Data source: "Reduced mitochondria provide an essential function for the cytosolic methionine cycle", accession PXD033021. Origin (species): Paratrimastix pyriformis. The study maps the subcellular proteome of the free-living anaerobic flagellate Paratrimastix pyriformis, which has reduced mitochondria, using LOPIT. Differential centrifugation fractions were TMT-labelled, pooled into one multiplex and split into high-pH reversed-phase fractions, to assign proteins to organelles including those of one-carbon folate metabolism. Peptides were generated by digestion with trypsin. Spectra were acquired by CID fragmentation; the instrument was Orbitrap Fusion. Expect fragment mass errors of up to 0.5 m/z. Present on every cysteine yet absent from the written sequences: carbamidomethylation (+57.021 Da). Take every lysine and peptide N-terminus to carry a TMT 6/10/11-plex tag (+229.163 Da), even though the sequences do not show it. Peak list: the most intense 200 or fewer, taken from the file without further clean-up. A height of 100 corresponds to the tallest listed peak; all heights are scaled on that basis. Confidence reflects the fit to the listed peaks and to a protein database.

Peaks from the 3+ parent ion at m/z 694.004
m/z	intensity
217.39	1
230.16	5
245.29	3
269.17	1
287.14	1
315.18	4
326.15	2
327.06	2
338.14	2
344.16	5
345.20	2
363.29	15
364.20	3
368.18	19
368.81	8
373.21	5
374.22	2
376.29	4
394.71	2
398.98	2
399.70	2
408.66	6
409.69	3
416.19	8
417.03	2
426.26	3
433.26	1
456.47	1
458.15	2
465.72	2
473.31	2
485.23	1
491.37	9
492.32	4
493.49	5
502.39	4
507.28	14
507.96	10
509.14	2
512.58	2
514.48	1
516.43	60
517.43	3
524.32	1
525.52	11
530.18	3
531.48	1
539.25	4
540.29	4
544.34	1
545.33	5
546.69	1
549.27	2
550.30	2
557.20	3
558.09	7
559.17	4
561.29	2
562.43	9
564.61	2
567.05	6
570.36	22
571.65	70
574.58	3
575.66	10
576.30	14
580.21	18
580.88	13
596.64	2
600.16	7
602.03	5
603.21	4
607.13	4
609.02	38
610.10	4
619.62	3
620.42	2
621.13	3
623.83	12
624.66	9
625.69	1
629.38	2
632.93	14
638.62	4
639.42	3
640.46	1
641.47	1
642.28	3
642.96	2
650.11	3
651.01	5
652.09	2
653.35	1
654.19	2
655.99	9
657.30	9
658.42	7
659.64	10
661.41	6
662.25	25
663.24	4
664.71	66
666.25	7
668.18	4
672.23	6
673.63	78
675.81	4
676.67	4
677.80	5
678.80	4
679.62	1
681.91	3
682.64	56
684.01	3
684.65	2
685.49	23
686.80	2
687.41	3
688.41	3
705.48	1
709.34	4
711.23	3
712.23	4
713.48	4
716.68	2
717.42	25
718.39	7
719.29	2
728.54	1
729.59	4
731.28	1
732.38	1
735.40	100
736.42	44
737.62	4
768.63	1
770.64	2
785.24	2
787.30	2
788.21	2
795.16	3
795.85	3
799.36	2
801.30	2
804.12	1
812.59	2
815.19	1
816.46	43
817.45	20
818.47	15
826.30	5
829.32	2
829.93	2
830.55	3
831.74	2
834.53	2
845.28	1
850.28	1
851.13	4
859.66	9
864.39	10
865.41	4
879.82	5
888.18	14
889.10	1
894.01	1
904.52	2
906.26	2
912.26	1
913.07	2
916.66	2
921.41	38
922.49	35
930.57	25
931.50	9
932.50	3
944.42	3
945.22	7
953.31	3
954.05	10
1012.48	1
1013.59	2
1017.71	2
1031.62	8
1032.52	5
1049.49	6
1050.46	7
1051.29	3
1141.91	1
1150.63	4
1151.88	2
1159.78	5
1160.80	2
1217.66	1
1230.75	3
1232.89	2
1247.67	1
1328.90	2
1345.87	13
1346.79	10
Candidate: SVEGDVNTQGEPFQGMR
Probability correct: 99%
Molecular formula: C84[13C]4H139N24[15N]O31S | Monoisotopic mass: 2078.9894 Da | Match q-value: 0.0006 | Source protein: Nodal modulator 3 (PAPYR_3891, A0ABQ8UQM5) | Residues: 216-232 | Taxon: Paratrimastix pyriformis | Neutral mass: 2078.990 Da | Stretches of unproven order: S1-E3, G4-D5, P12-F13, M16-R17
Fragment ions:
mz,ion
363.29,y3+
491.37,y4+
735.40,y6+
368.18,y6++
864.39,y7+
921.41,y8+
1049.49,y9+
525.52,y9++
1150.63,y10+
575.66,y10++
632.93,y11++
682.64,y12++
545.33,b3+
717.42,b5+
816.46,b6+
930.57,b7+
1031.62,b8+
516.43,b8++
580.21,b9++
609.02,b10++
673.63,b11++
859.66,b14++
888.18,b15++
473.31,y4-H2O+
623.83,y11-H2O++
507.28,b8-H2O++
571.65,b9-H2O++
664.71,b11-H2O++
364.20,y3+ isotope
492.32,y4+ isotope
736.42,y6+ isotope
817.45,b6+ isotope
865.41,y7+ isotope
931.50,b7+ isotope